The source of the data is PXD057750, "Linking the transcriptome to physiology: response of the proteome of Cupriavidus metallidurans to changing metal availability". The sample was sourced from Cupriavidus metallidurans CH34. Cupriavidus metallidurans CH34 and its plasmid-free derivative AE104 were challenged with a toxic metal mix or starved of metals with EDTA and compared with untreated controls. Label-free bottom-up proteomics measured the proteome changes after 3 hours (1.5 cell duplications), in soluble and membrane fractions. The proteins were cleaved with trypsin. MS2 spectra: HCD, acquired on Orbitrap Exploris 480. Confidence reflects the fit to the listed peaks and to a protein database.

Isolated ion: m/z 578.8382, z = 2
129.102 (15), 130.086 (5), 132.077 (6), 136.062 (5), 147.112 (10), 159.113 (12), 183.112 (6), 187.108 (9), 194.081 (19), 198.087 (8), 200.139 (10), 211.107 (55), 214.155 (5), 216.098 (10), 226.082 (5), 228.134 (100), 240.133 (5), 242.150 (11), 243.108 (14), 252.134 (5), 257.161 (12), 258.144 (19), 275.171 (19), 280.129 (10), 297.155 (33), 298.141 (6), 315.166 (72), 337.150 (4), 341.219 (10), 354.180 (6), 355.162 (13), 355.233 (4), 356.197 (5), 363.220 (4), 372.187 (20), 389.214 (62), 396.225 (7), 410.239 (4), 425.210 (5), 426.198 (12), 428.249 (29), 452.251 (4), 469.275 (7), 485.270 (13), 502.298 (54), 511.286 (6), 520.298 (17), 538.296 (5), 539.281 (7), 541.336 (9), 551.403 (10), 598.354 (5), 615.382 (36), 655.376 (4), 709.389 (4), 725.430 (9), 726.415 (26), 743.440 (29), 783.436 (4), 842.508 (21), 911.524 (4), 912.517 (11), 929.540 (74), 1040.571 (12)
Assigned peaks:
228.134: b2
929.540: y8
315.166: b3
389.214: y3
211.107: b2-NH3
502.298: y4
615.382: y5
297.155: b3-H2O
743.440: y6
428.249: internal SVQI
726.415: y6-NH3
842.508: y7
372.187: y3-NH3
258.144: y2-NH3
275.171: y2
520.298: y9-H2O++
129.102: y1-H2O
243.108: internal NQ
485.270: y4-NH3
257.161: y2-H2O
159.113: internal SV-CO
1040.571: y9-NH3
242.150: internal QI
912.517: y8-NH3
341.219: internal VQI
200.139: a2
216.098: internal QS
147.112: y1
187.108: internal SV
198.087: internal QS-H2O
469.275: internal QILN
396.225: b4-H2O
298.141: b3-NH3
598.354: y5-NH3
130.086: y1-NH3
214.155: internal QI-CO
655.376: b6
911.524: y8-H2O
355.233: internal QIL
Matches:
1. VQSVQILNQK (confidence 0.99)
Calculated monoisotopic mass: 1155.6612 Da; Error: +0.6 ppm; Share of listed intensity explained: 83%; Cleavages seen: 8 of 9; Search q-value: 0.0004; From protein: Large ribosomal subunit protein uL23 (rplW, Q1LI39); Neutral mass: 1155.662 Da; Cleavage: one end was not made by the enzyme